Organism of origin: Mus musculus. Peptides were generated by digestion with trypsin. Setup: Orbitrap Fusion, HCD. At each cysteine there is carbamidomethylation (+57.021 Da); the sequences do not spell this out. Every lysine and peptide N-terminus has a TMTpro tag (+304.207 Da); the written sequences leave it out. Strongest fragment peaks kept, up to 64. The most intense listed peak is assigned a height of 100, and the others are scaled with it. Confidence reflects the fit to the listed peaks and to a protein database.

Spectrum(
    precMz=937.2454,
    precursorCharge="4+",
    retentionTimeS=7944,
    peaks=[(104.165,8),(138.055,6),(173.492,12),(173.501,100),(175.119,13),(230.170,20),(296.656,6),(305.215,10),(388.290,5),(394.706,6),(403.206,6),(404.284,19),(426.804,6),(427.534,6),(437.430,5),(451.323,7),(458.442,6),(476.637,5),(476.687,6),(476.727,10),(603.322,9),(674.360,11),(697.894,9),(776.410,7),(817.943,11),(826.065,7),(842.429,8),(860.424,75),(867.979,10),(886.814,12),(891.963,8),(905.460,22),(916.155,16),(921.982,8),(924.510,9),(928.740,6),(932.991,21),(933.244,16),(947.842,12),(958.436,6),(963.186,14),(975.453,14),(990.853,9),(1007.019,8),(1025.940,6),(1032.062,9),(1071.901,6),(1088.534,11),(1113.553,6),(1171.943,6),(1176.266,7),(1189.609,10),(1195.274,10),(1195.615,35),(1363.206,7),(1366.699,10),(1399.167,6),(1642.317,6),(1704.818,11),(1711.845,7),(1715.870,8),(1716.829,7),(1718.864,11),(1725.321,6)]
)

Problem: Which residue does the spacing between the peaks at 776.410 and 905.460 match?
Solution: The gap amounts to 129.050; the matching residue is glutamate (E) at residue mass 129.043.

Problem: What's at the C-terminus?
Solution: The residue is arginine (R).

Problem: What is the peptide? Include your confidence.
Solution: VENEEGKCEVTEVNKLDGEASINNR, confident, 99%

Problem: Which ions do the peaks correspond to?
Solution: 175.119 [y1+] | 403.206 [y3+] | 603.322 [y5+] | 674.360 [y6+] | 860.424 [y8+] | 975.453 [y9+] | 1088.534 [y10+] | 817.943 [y12++] | 1032.062 [y16++] | 947.842 [y20+++] | 990.853 [y21+++] | 404.284 [b1+] | 776.410 [b4+] | 905.460 [b5+] | 697.894 [b7++] | 842.429 [b9++] | 891.963 [b10++] | 1007.019 [b12++] | 886.814 [b15+++] | 924.510 [b16+++] | 932.991 [p-NH3++++] | 305.215 [tag ion] | 933.244 [p-NH3++++ isotope]

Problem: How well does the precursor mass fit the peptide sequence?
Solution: The calculated m/z comes out at 937.2425, for an error of +3.1 ppm.

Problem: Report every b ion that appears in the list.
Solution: b1, b4, b5, b7, b9, b10, b12, b15 and b16.